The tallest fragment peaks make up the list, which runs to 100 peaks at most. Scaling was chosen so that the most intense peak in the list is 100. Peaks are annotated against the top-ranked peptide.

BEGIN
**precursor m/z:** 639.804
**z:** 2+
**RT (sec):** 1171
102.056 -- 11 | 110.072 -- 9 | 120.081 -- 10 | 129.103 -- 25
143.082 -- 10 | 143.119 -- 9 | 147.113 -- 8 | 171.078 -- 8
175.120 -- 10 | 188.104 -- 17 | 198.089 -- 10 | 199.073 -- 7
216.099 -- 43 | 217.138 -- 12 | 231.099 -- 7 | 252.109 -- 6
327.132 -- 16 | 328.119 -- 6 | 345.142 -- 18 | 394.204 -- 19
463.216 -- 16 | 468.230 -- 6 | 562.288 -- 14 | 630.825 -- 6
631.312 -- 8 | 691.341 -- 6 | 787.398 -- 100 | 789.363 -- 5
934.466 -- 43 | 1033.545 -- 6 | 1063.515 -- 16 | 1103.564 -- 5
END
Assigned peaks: 102.056 -> imm E, 120.081 -> imm F, 129.103 -> y1-H2O, 147.113 -> y1, 188.104 -> a2, 198.089 -> b2-H2O, 199.073 -> b2-NH3, 216.099 -> b2, 231.099 -> TE internal, 327.132 -> b3-H2O, 328.119 -> b3-NH3, 345.142 -> b3, 394.204 -> y8++, 463.216 -> y5, 562.288 -> y6, 787.398 -> y8, 934.466 -> y9, 1063.515 -> y10
Rank 1: NTEFPQVGGSDK (prob. 99%)
Chemical formula: C54H83N15O21; Calculated mass: 1277.5888 Da; Explained intensity: 78%; Order taken from the database: N1-T2, P5-Q6, G8-D11

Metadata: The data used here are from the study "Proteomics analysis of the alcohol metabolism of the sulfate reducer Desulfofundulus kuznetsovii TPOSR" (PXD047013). The sample material stems from Desulfofundulus sp. TPOSR. Recorded for this sample: strain: TPOSR (DSM 110707); genome: GCF_011393055.1; material: cells; treatment: lactate (20 mM) as electron donor; time: mid-exponential phase. For digestion, trypsin was used. The spectra come from Orbitrap Exploris 480, and fragmentation was by HCD.